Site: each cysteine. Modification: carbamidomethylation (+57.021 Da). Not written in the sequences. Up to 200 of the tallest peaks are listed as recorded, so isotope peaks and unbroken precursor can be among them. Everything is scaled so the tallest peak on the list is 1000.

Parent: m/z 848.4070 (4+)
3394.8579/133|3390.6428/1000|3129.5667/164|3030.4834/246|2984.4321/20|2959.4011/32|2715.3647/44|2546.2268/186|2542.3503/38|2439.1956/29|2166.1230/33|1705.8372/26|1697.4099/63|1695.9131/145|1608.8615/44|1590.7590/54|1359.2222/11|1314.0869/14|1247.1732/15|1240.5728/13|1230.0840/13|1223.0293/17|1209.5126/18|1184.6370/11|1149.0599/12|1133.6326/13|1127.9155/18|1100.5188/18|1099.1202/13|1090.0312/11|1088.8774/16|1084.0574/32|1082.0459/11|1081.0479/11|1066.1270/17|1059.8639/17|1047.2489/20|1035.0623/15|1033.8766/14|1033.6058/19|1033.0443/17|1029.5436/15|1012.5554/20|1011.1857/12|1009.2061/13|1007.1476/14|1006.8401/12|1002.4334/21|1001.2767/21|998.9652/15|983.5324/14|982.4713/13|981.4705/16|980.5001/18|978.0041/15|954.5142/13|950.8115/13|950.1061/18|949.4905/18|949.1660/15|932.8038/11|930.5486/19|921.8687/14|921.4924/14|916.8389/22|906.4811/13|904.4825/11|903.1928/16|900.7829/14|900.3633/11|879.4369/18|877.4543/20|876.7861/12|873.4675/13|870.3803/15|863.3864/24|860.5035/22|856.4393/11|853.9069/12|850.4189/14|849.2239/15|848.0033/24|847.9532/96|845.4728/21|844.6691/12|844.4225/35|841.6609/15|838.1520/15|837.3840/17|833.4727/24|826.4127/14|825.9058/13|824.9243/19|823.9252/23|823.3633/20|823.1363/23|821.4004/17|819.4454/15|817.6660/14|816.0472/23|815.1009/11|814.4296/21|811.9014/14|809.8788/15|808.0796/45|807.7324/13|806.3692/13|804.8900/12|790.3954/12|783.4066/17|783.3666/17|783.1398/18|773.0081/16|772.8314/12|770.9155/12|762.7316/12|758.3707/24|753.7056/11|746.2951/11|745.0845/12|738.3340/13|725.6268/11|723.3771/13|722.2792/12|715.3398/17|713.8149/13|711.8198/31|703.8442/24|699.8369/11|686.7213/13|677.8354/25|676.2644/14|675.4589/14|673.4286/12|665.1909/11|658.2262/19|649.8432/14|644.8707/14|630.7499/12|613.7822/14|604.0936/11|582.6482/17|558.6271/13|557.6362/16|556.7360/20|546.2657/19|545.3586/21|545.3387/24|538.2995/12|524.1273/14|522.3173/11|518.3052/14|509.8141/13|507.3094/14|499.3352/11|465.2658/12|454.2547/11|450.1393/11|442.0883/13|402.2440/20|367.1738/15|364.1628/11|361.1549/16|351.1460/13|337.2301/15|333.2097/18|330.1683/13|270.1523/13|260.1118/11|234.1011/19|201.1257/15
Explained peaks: prec+ (3390.6428); y27+ (3030.4834); y28+ (3129.5667); y14+ (1608.8615); y24+ (2715.3647); y26+ (2959.4011); y5+ (545.3387); y27++++ (758.3707); y7+ (833.4727); b15++ (823.3633); y28++++ (783.1398); y15+++ (582.6482); b19+++ (715.3398); b22++ (1223.0293); b3+ (361.1549); y6++ (337.2301); b18++ (998.9652); b6+ (676.2644); y16-NH3++ (921.4924); y15++ (873.4675); y9++ (538.2995); y8-NH3++ (465.2658); y23+++ (876.7861); b8+ (900.3633)
Shortlist:
  TCVADESHAGCEKSLHTLFGDELCKVASLR: strong, 90%
Monoisotopic mass: 3389.5802 Da; Precursor mass error: +5.5 ppm; Intensity explained: 38%; Source protein: Albumin (ALB, P02769); Neutral mass: 3389.599 Da

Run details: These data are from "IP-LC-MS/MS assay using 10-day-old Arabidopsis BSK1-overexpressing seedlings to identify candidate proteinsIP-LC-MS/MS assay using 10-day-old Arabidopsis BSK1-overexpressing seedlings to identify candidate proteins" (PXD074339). Derived from Arabidopsis thaliana. Conditions of this sample: material: seedlings; time: 10 days; extract: anti-GFP immunoprecipitation. Protease for the digest: trypsin. Peptides were fragmented with CID and the spectra were recorded on timsTOF Pro.